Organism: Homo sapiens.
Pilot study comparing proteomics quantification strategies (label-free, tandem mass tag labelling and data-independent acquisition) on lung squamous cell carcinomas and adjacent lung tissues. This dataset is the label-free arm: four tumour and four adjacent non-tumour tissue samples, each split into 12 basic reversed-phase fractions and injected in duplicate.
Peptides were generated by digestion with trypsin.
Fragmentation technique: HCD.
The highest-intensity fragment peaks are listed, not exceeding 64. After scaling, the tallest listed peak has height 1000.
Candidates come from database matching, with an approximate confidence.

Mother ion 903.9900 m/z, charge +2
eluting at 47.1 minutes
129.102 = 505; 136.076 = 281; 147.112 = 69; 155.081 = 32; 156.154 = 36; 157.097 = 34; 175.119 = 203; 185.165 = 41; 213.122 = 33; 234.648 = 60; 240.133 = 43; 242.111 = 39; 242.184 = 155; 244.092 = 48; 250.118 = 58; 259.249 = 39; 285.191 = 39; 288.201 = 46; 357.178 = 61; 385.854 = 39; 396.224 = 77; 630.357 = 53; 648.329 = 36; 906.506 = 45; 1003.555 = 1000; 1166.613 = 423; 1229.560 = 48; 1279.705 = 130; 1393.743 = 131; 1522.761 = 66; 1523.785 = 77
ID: (carb)-LKENLYPYLGPSTLR
Chance of being right: 99%
Modifications: carbamylation on the N-terminus; Elemental formula: C83H131N21O24; Calculated mass: 1805.9676 Da; Matched intensity: 80%; Source protein: Vacuolar protein sorting-associated protein 45 (VPS45, Q9NRW7); Residues: 482-496; Species: Homo sapiens; Precursor neutral mass: 1805.965 Da
Peak annotations: 129.102 is a(1), 136.076 is Imm-Y, 155.081 is int. GP, 157.097 is b(1), 175.119 is y(1), 242.111 is int. GPS, 244.092 is int. EN, 285.191 is b(2), 288.201 is y(2), 357.178 is int. ENL, 396.224 is b(3)-H2O, 630.357 is y(6), 906.506 is y(8), 1003.555 is y(9), 1166.613 is y(10), 1279.705 is y(11), 1393.743 is y(12)